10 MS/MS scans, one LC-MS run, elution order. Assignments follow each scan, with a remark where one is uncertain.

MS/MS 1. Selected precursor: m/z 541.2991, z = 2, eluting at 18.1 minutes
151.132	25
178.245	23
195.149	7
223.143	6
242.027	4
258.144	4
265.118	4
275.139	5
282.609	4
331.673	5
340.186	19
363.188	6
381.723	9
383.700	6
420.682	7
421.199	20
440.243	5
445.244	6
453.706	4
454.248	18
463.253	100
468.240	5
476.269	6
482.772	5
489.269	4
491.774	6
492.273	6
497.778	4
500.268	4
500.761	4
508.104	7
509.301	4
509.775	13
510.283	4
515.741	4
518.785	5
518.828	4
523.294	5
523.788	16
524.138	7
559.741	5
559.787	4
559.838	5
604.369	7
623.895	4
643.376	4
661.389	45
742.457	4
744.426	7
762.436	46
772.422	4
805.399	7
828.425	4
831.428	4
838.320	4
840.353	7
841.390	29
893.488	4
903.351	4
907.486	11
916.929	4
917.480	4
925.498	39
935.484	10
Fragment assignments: no ion series assigned
Putative peptide: not identified

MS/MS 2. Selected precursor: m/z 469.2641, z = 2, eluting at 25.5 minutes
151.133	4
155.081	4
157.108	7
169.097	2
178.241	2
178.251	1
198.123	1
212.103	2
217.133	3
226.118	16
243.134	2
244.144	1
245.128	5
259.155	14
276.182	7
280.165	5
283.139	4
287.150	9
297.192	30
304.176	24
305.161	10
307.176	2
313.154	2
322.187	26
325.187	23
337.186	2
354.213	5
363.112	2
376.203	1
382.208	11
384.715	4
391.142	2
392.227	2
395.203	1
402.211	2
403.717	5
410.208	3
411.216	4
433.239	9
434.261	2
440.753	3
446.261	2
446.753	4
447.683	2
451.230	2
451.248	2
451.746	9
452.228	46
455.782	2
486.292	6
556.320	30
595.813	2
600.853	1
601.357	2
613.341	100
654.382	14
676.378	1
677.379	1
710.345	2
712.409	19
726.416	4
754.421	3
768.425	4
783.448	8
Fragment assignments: 556.320 -> y5, 613.341 -> y6, 307.176 -> y6^2, 712.409 -> y7, 783.448 -> y8, 392.227 -> y8^2, 440.753 -> y9^2, 155.081 -> b2, 226.118 -> b3, 325.187 -> b4, 382.208 -> b5, 403.717 -> b9^2, 395.203 -> b9-NH3^2, 198.123 -> a3, 297.192 -> a4, 354.213 -> a5, 169.097 -> PA internal
Putative peptide: GPAVGPRGNL, 99%

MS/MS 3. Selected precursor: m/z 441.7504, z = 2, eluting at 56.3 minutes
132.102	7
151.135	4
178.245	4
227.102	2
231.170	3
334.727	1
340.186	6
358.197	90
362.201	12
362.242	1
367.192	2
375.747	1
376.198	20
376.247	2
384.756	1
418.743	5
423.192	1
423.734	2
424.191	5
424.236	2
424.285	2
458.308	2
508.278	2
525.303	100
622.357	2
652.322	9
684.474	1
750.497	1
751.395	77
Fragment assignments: 132.102 -> y1, 358.197 -> y3, 525.303 -> b5, 622.357 -> b6, 751.395 -> b7, 340.186 -> y3-H2O, 508.278 -> b5-NH3, 227.102 -> PE internal
Putative peptide: IPTNVPEL, 70%; or GLGPTVPEL, 10%; or something else, 20%
Another sequence also explains some of the peaks.

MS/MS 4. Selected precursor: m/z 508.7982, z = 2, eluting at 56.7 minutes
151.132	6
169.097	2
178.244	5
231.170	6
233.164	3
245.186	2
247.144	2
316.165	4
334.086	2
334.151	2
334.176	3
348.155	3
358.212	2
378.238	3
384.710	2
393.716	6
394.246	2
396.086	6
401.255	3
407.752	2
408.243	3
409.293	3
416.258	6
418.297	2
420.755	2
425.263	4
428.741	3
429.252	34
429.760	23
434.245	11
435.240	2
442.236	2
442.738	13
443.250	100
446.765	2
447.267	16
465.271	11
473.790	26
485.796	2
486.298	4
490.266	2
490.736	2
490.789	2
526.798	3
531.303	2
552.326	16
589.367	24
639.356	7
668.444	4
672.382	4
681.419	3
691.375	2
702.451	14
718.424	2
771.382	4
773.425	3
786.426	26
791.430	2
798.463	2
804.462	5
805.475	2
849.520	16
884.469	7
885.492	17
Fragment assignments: 231.170 -> y2, 378.238 -> y3, 465.271 -> y4, 552.326 -> b5, 639.356 -> b6, 786.426 -> b7, 393.716 -> b7^2, 885.492 -> b8, 443.250 -> b8^2, 394.246 -> y7-H2O^2, 384.710 -> b7-H2O^2, 434.245 -> b8-H2O^2, 247.144 -> FV internal, 334.176 -> SFV internal
Putative peptide: NPRALSFVL, 80%; or something else, 20%
Probably mixed in: APFLSRTLL [z=2] - 169.097 -> b2, 245.186 -> y2, 316.165 -> b3, 429.252 -> b4, 589.367 -> y5, 672.382 -> b6, 702.451 -> y6, 773.425 -> b7, 849.520 -> y7

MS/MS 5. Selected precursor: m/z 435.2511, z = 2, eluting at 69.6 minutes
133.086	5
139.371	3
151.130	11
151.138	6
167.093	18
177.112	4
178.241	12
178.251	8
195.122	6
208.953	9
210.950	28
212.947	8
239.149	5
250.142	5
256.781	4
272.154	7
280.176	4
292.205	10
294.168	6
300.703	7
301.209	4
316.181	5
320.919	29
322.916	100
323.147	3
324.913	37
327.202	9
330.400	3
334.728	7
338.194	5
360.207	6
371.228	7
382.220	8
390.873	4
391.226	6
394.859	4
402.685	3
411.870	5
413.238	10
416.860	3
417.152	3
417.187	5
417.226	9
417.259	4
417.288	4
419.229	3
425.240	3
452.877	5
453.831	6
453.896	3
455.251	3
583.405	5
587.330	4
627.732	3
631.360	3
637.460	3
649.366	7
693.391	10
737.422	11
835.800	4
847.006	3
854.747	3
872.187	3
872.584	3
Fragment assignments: no ion series assigned
Putative peptide: no confident match

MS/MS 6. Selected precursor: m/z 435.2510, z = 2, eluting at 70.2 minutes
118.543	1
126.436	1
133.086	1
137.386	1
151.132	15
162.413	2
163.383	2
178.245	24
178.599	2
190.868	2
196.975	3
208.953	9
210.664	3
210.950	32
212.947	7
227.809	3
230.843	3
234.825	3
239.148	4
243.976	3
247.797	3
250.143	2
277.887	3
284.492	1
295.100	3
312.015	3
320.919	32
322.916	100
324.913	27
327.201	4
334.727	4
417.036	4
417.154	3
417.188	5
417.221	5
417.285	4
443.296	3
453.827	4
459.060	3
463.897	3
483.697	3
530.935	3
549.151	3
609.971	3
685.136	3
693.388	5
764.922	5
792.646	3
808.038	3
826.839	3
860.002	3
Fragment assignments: no ion series assigned
Putative peptide: unassigned

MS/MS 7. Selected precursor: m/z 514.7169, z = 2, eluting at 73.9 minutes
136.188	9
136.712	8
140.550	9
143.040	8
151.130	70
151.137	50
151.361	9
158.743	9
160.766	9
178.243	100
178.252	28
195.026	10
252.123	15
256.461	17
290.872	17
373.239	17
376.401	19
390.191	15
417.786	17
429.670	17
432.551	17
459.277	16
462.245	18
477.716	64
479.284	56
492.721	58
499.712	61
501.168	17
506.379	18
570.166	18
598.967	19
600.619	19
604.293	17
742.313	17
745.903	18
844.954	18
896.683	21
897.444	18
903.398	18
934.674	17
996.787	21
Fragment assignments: no ion series assigned
Putative peptide: unassigned

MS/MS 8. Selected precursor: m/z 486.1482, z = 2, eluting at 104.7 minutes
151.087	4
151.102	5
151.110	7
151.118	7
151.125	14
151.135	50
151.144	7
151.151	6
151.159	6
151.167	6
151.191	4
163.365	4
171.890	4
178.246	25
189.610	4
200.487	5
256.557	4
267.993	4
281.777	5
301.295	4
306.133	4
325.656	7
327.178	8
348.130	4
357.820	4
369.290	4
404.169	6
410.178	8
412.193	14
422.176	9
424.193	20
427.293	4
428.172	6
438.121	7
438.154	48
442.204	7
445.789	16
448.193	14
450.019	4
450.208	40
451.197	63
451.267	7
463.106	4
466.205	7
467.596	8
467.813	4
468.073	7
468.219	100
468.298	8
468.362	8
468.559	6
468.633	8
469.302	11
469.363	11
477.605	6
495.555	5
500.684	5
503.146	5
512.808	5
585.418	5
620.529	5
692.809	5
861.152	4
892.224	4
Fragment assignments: no ion series assigned
Putative peptide: unidentified

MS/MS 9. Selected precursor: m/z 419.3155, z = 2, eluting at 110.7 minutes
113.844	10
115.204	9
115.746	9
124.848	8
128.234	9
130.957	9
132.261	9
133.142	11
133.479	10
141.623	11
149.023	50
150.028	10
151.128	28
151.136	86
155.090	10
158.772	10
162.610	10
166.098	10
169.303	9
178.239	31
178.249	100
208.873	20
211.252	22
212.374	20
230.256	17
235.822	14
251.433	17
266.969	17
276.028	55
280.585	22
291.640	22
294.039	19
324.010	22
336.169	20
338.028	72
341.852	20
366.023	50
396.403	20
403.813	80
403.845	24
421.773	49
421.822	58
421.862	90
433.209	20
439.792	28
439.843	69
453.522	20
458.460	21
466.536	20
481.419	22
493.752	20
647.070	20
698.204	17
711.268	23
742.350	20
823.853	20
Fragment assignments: no ion series assigned
Putative peptide: not identified

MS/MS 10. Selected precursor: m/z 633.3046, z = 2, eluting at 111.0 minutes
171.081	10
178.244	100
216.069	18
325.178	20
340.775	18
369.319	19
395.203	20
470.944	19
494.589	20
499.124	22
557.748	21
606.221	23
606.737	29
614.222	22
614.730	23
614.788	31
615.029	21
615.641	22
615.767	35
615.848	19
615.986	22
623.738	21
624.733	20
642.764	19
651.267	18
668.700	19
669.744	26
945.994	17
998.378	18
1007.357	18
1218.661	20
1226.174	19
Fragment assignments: no ion series assigned
Putative peptide: none found

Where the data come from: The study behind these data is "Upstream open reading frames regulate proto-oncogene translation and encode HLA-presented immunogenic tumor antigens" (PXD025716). The sample material stems from Homo sapiens. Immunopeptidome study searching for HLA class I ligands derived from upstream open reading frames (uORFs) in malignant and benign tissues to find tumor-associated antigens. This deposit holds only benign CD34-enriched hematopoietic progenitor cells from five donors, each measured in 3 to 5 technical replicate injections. The sample: material: CD34-enriched hematopoietic progenitor cells from mobilized blood; clinical group: benign (no hematological malignancy); extract: HLA class I peptides (W6/32 immunoaffinity); method: nano-LC-MS/MS, Orbitrap Fusion Lumos, CID, positive. Keep in mind that nobody digested this sample with a protease before measuring it. Peptides were fragmented with CID.